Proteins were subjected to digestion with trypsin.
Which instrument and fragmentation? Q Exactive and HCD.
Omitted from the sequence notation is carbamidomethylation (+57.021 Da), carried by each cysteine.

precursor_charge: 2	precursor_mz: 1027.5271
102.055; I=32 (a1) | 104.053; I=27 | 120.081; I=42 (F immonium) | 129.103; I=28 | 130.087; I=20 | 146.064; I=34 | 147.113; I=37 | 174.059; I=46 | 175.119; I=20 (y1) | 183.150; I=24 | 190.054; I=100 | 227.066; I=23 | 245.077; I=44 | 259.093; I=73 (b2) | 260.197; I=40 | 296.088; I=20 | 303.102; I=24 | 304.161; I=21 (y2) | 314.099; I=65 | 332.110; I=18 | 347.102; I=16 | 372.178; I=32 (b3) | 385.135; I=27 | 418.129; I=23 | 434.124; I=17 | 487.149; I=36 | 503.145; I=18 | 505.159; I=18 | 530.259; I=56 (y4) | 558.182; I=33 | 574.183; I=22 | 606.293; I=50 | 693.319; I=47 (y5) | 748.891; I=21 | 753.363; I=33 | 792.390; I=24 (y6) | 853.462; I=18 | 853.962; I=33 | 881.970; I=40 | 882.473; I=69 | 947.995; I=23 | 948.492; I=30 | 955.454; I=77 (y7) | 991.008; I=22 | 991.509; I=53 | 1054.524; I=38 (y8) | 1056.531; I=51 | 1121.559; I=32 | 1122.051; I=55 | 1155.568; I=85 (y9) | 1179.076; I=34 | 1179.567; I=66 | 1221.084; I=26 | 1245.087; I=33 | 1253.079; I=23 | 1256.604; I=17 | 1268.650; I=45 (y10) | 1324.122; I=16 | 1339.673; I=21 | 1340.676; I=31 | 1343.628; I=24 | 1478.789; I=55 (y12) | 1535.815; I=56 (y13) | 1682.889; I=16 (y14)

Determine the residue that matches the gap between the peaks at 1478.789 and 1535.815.
Observed difference: 57.026. Matching residue: glycine (G). Residue mass: 57.021.

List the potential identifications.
{"EEIFGPILTVYVYPEER": "99%"}

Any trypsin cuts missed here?
Missed cleavages: none.

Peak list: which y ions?
y1, y2, y4, y5, y6, y7, y8, y9, y10, y12, y13 and y14.